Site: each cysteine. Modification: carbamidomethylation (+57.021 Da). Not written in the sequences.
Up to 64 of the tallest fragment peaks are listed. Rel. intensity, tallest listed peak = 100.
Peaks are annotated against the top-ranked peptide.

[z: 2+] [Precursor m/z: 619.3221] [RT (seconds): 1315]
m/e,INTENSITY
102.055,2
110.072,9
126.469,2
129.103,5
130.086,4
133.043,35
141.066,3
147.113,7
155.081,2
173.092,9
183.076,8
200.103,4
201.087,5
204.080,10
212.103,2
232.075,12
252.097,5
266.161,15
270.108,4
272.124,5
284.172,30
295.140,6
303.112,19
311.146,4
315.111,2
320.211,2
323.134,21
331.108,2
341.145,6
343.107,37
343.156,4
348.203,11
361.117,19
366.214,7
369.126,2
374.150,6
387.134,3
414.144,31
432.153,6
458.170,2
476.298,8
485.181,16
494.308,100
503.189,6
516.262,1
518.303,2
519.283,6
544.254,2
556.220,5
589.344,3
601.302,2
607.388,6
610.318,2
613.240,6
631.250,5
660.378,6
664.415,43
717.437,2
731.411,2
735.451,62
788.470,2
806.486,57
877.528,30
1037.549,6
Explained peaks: 147.11: y1 +K, 284.17: y2 +H, 494.31: y4 +PL, 607.39: y5 +I, 664.42: y6 +G, 735.45: y7 +A, 806.49: y8 +A, 877.53: y9 +A, 1037.55: y10 +C, 519.28: y10++, 201.09: b2 +EA, 361.12: b3 +C, 432.15: b4 +A, 503.19: b5 +A, 631.25: b7 +AG, 129.10: y1-H2O, 130.09: y1-NH3, 266.16: y2-H2O, 476.30: y4-H2O, 183.08: b2-H2O, 343.11: b3-H2O, 414.14: b4-H2O, 485.18: b5-H2O, 556.22: b6-H2O, 613.24: b7-H2O, 102.06: a1, 173.09: a2, 610.32: prec-H2O++, 200.10: internal AAG, 204.08: internal AC-CO, 232.08: internal AC, 303.11: internal ACA, 348.20: internal PLH, 374.15: internal ACAA, 110.07: H immonium, 133.04: C(cam) immonium
Best hit: EACAAAGIPLHK
Est. probability: 99%
Other possibilities: n/a
Modifications: only the fixed ones; Explained intensity: 86%; Backbone bonds with an ion: 9 of 11; Protein: leucine--tRNA ligase (SMACR_08166, A0A8S8ZKG9); Protein positions: 879-890

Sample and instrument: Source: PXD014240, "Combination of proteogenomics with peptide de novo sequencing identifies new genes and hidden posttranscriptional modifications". The analysed material came from Sordaria macrospora. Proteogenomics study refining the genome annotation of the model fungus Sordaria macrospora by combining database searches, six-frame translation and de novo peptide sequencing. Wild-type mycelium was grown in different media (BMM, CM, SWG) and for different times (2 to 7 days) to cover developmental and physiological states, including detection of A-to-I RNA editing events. Protein cleavage by trypsin.